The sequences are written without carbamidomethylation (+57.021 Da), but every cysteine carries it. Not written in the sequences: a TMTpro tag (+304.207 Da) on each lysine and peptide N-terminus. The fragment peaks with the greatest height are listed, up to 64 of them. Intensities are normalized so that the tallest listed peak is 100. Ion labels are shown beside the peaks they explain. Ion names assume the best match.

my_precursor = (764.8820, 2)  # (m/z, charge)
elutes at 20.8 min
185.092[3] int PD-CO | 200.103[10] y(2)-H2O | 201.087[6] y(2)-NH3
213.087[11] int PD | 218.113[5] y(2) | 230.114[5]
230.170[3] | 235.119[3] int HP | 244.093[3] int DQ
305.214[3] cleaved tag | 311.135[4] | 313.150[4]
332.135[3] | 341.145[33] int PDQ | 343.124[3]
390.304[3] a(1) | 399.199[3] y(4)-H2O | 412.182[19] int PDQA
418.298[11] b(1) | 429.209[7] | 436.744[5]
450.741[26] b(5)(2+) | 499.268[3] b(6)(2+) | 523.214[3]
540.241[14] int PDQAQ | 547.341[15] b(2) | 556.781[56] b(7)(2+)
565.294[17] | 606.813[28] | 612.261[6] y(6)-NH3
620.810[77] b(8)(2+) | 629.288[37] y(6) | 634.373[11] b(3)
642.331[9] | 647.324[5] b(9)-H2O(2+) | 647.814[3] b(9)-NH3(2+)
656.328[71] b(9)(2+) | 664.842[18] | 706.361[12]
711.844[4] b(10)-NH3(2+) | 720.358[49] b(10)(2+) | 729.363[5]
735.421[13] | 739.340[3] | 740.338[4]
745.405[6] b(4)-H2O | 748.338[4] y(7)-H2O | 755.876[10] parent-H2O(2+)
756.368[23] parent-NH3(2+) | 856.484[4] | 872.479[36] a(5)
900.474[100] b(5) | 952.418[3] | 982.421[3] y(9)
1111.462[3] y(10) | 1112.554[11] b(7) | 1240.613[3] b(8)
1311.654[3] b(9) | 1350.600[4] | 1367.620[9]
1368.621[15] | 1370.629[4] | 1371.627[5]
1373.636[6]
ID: LESEHPDQAQA
Probability: 99%
Mods: only the fixed ones | Formula: C58[13C]7H102N16[15N]2O24 | Share of listed intensity explained: 78% | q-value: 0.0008 | Protein match: Spectrin beta chain, non-erythrocytic 1 (Sptbn1, Q62261) | Position in protein: 1022-1032 | Protein's organism: Mus musculus | Observed mass: 1527.749 Da | Cleavage: one end was not made by the enzyme | Residues whose order the peaks leave open: E4-H5

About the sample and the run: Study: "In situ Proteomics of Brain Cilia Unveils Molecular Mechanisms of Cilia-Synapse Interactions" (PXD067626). Source organism: Mus musculus. The sample: extract: streptavidin-enriched biotinylated proteins; fraction: fraction 1. The proteins had been digested by trypsin. Method used for fragmentation: HCD.